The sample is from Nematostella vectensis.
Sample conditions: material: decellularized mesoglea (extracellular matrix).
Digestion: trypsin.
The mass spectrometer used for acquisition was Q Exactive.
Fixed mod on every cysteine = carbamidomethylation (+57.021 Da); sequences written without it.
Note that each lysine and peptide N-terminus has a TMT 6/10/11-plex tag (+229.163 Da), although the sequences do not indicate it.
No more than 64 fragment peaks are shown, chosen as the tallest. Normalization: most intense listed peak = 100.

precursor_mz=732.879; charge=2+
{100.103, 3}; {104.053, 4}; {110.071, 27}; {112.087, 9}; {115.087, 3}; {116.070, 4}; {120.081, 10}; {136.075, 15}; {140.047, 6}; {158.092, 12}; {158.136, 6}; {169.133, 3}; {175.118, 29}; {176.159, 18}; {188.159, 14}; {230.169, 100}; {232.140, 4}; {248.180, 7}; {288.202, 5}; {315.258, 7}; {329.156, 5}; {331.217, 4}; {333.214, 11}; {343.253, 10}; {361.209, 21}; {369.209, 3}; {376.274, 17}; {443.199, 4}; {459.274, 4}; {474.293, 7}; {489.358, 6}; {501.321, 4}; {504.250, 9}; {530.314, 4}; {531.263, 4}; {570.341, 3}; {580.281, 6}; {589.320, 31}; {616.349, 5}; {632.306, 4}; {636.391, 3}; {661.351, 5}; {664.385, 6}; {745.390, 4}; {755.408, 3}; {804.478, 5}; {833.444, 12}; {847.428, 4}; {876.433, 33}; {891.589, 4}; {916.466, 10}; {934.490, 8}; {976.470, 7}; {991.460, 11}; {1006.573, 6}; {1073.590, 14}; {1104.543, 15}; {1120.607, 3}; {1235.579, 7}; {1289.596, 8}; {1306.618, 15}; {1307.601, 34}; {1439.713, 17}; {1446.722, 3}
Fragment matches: y1 +R (175.118); y2 +G (232.140); y5 +ANN (531.263); y6 +T (632.306); y7 +L (745.390); y8 +M (876.433); y9 +D (991.460); y10 +I (1104.543); b1 +M (361.209); b2 +I (474.293); b3 +D (589.320); b5 +ML (833.444); b6 +T (934.490); y1-NH3 (158.092); y3-NH3 (329.156); y4-NH3 (443.199); a1 (333.214); M immonium (104.053); R-NH3 immonium (112.087); intact tag (230.169)
Sequence: MIDMLTANNGR
Posterior probability: 0.99
Chemical formula: C57[13C]4H106N17[15N]O19S2 | Backbone bonds with an ion: 8 of 10 | Observed mass: 1463.743 Da